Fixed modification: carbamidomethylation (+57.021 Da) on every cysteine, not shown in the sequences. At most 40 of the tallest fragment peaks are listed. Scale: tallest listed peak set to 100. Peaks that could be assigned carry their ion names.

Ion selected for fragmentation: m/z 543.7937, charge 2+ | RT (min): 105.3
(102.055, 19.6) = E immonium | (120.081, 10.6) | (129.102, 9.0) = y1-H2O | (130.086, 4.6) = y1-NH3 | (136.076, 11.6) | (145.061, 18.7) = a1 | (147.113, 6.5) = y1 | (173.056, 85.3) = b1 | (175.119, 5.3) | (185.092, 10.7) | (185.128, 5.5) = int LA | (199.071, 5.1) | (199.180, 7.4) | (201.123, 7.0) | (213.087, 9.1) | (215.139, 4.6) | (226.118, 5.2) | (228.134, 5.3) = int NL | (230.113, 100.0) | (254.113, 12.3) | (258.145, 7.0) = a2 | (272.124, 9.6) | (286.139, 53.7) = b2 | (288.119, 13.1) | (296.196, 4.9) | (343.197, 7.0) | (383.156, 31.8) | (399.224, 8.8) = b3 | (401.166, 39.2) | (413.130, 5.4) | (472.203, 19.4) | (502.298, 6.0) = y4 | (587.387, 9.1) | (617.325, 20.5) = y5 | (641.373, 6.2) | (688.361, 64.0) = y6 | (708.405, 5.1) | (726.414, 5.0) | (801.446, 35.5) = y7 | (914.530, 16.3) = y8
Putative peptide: (carb)-ELLADQNLK [99%]
Elemental formula: C46H79N13O17
Calculated mass: 1085.5717 Da
Bond coverage: 6 of 8
Source protein: Ribosomal RNA processing protein 1 homolog B (RRP1B, Q14684)
Position in protein: 183-191
Stretches of unproven order: Q6-L8

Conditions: The specimen is from Homo sapiens. Sample details: material: cells; strain: 143B.TK- and its rho0 derivative (mixed); method: SILAC labelling, Q Exactive; silac mix: rho0 cells versus parental 143B.TK- cells. Proteins were digested with trypsin. The fragments were produced by HCD.